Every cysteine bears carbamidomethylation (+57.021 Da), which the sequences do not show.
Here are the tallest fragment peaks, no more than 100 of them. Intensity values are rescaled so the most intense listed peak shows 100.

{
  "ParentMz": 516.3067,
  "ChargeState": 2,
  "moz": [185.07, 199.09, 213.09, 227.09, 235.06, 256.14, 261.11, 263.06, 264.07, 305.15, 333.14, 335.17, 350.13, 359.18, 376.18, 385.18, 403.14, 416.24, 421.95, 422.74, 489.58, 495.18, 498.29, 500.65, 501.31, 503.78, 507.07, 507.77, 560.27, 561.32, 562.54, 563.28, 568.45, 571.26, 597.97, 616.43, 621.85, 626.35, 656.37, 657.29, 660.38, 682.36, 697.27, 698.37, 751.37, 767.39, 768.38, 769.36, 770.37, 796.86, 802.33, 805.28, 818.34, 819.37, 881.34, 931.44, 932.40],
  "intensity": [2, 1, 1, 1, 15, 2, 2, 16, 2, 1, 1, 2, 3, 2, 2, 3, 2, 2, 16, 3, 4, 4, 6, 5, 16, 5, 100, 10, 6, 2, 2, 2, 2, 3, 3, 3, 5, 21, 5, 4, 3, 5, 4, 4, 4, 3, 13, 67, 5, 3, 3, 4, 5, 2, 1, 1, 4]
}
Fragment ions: {"335.17": "y3 +ALK[Label:2H(4)]", "682.36": "y6 +YAL", "769.36": "y7 +S", "385.18": "y7²⁺", "932.40": "y8 +Y", "263.06": "b2 +VY", "350.13": "b3 +S", "697.27": "b6 +YAL", "768.38": "b7 +A", "501.31": "y5-H2O", "751.37": "y7-H2O", "495.18": "b4-H2O", "235.06": "a2", "507.07": "p-H2O²⁺", "770.37": "y7 isotope"}
Proposed sequence: VYSYALALK[Label:2H(4)]
Probability: 99%
Molecular formula: C50H74[2H]4N10O13
Theoretical neutral mass: 1030.6001 Da
Intensity explained: 62%
Cleavages seen: 5 of 8
Source protein: ADP-sugar pyrophosphatase (NUDT5, Q9UKK9)
Protein positions: 197-205
Protein's organism: Homo sapiens
Observed mass: 1030.599 Da

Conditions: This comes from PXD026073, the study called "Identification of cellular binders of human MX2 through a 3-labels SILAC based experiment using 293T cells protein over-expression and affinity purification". The sample was obtained from Homo sapiens. The sample: strain: 293T; material: cell lysate; extract: streptavidin affinity purification. The protein sample was treated with trypsin for digestion. Instrument: LTQ Orbitrap Velos. Fragment masses are of low resolution, good to about 0.5 m/z.